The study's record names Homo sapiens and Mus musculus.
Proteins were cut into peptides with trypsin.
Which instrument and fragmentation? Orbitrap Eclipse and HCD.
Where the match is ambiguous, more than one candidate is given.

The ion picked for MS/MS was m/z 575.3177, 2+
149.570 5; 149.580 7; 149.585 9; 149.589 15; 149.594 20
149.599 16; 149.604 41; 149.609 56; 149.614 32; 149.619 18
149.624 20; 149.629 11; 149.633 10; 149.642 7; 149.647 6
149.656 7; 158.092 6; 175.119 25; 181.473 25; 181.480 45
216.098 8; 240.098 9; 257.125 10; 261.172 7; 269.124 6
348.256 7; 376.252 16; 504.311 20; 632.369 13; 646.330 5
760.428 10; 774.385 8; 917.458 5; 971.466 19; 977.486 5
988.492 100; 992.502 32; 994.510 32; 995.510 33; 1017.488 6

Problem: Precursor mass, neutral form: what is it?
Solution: 1148.621 Da, calculated as (m/z − 1.00728) × 2.

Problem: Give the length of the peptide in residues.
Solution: The peptide has 7 residues.

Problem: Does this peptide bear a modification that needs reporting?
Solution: Yes, it carries a TMTpro tag on the N-terminus.

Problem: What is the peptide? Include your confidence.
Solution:
1) [+304.2071]-AQQQSQR - 99%

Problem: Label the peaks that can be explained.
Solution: {"y(1)-NH3": 158.092, "y(1)": 175.119, "a(1)": 348.256, "b(1)": 376.252, "b(2)": 504.311, "b(3)": 632.369, "y(5)": 646.330, "b(4)": 760.428, "y(6)": 774.385}

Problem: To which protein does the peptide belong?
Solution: Ubiquitin-conjugating enzyme E2 J1 (UBE2J1, Q9Y385, Homo sapiens), residues 257 to 263 (shared; other genes: 1).